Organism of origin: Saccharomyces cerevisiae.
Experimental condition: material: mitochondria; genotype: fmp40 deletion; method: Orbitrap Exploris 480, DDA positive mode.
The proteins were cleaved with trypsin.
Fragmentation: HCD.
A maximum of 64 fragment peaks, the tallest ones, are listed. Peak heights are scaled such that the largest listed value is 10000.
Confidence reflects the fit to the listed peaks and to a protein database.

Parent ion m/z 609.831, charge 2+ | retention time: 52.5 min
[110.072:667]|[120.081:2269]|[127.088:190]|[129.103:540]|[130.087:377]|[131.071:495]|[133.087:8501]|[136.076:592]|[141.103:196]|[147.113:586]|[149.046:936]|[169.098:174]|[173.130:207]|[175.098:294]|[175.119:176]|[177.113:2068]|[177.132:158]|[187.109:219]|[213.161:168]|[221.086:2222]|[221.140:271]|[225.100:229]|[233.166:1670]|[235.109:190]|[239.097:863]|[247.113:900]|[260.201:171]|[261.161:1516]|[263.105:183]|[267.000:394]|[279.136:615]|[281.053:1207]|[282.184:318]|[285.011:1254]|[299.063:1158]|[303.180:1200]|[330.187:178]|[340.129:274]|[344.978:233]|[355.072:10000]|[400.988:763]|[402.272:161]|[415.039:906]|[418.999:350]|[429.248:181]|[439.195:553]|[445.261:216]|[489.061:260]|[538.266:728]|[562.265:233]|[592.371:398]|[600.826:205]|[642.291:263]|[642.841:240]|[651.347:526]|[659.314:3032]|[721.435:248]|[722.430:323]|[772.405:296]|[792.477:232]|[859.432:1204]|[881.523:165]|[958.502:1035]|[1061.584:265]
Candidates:
  FLVSLPGSDQR | 0.99
Modifications: none
Theoretical neutral mass: 1217.6404 Da
Cleavages seen: 7 of 10
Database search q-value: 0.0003
Taxon: Saccharomyces cerevisiae
Labelled peaks:
[110.072:667] (unassigned)|[120.081:2269] (immonium F)|[127.088:190] (unassigned)|[129.103:540] (unassigned)|[130.087:377] (unassigned)|[131.071:495] (unassigned)|[133.087:8501] (unassigned)|[136.076:592] (unassigned)|[141.103:196] (unassigned)|[147.113:586] (unassigned)|[149.046:936] (unassigned)|[169.098:174] (unassigned)|[173.130:207] (unassigned)|[175.098:294] (unassigned)|[175.119:176] (y1)|[177.113:2068] (unassigned)|[177.132:158] (unassigned)|[187.109:219] (unassigned)|[213.161:168] (unassigned)|[221.086:2222] (unassigned)|[221.140:271] (unassigned)|[225.100:229] (unassigned)|[233.166:1670] (a2)|[235.109:190] (unassigned)|[239.097:863] (unassigned)|[247.113:900] (unassigned)|[260.201:171] (unassigned)|[261.161:1516] (b2)|[263.105:183] (unassigned)|[267.000:394] (unassigned)|[279.136:615] (unassigned)|[281.053:1207] (unassigned)|[282.184:318] (unassigned)|[285.011:1254] (unassigned)|[299.063:1158] (unassigned)|[303.180:1200] (y2)|[330.187:178] (unassigned)|[340.129:274] (unassigned)|[344.978:233] (unassigned)|[355.072:10000] (unassigned)|[400.988:763] (unassigned)|[402.272:161] (unassigned)|[415.039:906] (unassigned)|[418.999:350] (unassigned)|[429.248:181] (b4-18)|[439.195:553] (unassigned)|[445.261:216] (unassigned)|[489.061:260] (unassigned)|[538.266:728] (unassigned)|[562.265:233] (y5)|[592.371:398] (unassigned)|[600.826:205] (prec-18^2)|[642.291:263] (y6-17)|[642.841:240] (unassigned)|[651.347:526] (unassigned)|[659.314:3032] (y6)|[721.435:248] (unassigned)|[722.430:323] (unassigned)|[772.405:296] (y7)|[792.477:232] (unassigned)|[859.432:1204] (y8)|[881.523:165] (unassigned)|[958.502:1035] (y9)|[1061.584:265] (unassigned)